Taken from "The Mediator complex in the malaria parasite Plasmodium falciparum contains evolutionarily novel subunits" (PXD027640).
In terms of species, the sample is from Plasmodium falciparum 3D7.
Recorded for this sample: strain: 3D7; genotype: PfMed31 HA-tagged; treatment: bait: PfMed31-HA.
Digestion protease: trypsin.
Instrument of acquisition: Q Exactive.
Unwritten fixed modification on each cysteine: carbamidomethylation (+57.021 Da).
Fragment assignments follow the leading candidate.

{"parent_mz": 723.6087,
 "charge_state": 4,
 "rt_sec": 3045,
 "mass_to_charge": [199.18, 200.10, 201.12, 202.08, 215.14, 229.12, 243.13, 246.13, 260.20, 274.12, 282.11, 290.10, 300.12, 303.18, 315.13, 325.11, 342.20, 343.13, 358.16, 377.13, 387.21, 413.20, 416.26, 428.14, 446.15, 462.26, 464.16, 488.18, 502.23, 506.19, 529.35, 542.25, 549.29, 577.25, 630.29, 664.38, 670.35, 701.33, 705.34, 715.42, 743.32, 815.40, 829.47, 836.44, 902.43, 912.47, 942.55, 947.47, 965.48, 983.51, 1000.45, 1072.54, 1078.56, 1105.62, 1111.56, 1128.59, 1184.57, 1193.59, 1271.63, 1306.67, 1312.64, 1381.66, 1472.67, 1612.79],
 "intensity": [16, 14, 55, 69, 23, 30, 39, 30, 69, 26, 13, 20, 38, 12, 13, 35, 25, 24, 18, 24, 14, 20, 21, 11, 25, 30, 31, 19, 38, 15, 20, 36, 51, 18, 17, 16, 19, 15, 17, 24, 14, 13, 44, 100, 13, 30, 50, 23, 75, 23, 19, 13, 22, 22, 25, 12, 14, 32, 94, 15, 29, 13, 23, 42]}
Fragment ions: 202.08 = b2, 260.20 = y2, 282.11 = b3-NH3, 290.10 = int SSD, 300.12 = int PSD, 342.20 = int LLD, 358.16 = int DLE, 377.13 = int SSSD, 387.21 = int CLL, 413.20 = int PSDL, 462.26 = y4, 502.23 = int CLLD, 542.25 = int PSDLE, 549.29 = y5, 705.34 = y7-H2O, 743.32 = b7, 836.44 = y8, 947.47 = y9-H2O, 965.48 = y9, 1000.45 = b9, 1078.56 = y10, 1184.57 = b11, 1193.59 = y11, 1306.67 = y12, 1312.64 = b12, 1472.67 = b13
What it could be:
1) SNPSDLEKEIAQCLLDIELSSSSDIK [firm, 99%]
Molecular formula: C121H203N31O48S; Theoretical neutral mass: 2890.4117 Da; Explained intensity: 47%; Backbone bonds with an ion: 14 of 25; Protein: 40S ribosomal protein S7 (PF3D7_1302800, Q8IET7); Protein's organism: Plasmodium falciparum